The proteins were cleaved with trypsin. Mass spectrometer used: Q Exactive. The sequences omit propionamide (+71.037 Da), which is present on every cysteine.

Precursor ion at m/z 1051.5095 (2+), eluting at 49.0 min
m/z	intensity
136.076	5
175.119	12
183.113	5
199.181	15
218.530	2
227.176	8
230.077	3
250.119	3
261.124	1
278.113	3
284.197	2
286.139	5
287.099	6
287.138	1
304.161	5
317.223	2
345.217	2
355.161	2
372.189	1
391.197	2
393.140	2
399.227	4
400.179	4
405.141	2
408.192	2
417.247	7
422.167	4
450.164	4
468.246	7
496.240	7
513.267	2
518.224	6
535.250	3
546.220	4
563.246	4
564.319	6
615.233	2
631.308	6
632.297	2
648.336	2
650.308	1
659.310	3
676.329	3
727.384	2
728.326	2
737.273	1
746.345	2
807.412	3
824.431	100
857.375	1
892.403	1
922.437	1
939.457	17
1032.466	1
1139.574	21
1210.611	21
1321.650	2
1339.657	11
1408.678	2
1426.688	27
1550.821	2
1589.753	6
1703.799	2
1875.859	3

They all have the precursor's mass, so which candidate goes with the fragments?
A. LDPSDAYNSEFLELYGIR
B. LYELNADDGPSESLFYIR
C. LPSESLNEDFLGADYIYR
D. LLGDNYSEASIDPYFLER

D; LLGDNYSEASIDPYFLER. How many b and y ions does each candidate match? 1 for A, 1 for B, 1 for C and 20 for D.

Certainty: 0.99
Fragment assignments:
| m/z | ion |
|---|---|
| 136.076 | imm. Y |
| 175.119 | y(1) |
| 199.181 | a(2) |
| 227.176 | b(2) |
| 230.077 | int DN |
| 250.119 | int NY-CO |
| 261.124 | int PY |
| 278.113 | int NY |
| 284.197 | b(3) |
| 286.139 | int LGD |
| 287.099 | int GDN |
| 287.138 | y(2)-NH3 |
| 304.161 | y(2) |
| 393.140 | int DNY |
| 399.227 | b(4) |
| 408.192 | int PYF |
| 417.247 | y(3) |
| 450.164 | int GDNY |
| 496.240 | b(5)-NH3 |
| 513.267 | b(5) |
| 564.319 | y(4) |
| 648.336 | a(6) |
| 659.310 | b(6)-NH3 |
| 676.329 | b(6) |
| 727.384 | y(5) |
| 746.345 | b(7)-NH3 |
| 807.412 | y(6)-NH3 |
| 824.431 | y(6) |
| 892.403 | b(8) |
| 922.437 | y(7)-NH3 |
| 939.457 | y(7) |
| 1032.466 | b(10)-H2O |
| 1139.574 | y(9) |
| 1210.611 | y(10) |
| 1321.650 | y(11)-H2O |
| 1339.657 | y(11) |
| 1408.678 | y(12)-H2O |
| 1426.688 | y(12) |
| 1589.753 | y(13) |
| 1703.799 | y(14) |
| 1875.859 | y(16) |